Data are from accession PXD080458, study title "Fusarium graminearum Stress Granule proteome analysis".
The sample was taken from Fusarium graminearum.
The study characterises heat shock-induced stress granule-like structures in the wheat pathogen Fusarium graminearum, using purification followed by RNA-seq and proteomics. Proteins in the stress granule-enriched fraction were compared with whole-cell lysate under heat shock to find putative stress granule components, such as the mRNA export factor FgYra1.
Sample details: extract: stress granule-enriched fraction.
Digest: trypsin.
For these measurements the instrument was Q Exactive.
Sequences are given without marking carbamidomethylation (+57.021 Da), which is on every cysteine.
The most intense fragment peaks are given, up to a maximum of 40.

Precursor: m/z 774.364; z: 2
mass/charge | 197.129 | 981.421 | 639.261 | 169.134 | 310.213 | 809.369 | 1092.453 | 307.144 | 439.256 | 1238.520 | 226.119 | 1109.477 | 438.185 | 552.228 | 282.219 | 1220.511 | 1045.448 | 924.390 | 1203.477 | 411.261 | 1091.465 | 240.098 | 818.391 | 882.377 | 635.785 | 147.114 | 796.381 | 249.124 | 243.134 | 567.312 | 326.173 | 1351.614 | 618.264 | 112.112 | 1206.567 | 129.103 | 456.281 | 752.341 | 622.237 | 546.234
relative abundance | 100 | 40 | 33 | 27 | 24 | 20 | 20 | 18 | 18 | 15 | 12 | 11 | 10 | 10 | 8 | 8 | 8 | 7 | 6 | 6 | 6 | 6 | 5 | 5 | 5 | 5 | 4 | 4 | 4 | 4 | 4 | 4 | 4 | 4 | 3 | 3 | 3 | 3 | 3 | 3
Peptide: (+26.02)-LGIEQGDGISNMCK
Estimated confidence: 85%
PTMs: an acetaldehyde adduct on the N-terminus | Calculated mass: 1546.7120 Da | Matched intensity: 87% | From protein: Sterol 24-C-methyltransferase ERG6A (FG02783.1, I1RGC4) | Position in protein: 254-267 | Species: Gibberella zeae | Measured neutral mass: 1546.713 Da | Residues whose order the peaks leave open: L1-G2
Peak labels: 147.114 (y1); 307.144 (y2); 438.185 (y3); 552.228 (y4); 639.261 (y5); 752.341 (y6); 809.369 (y7); 924.390 (y8); 981.421 (y9); 1109.477 (y10); 1238.520 (y11); 1351.614 (y12); 197.129 (b2); 310.213 (b3); 439.256 (b4); 567.312 (b5); 796.381 (b8); 129.103 (y1-H2O); 622.237 (y5-NH3); 1091.465 (y10-H2O); 1092.453 (y10-NH3); 546.234 (y10-H2O^2); 1220.511 (y11-H2O); 112.112 (a1); 169.134 (a2); 282.219 (a3); 411.261 (a4); 243.134 (internal IE)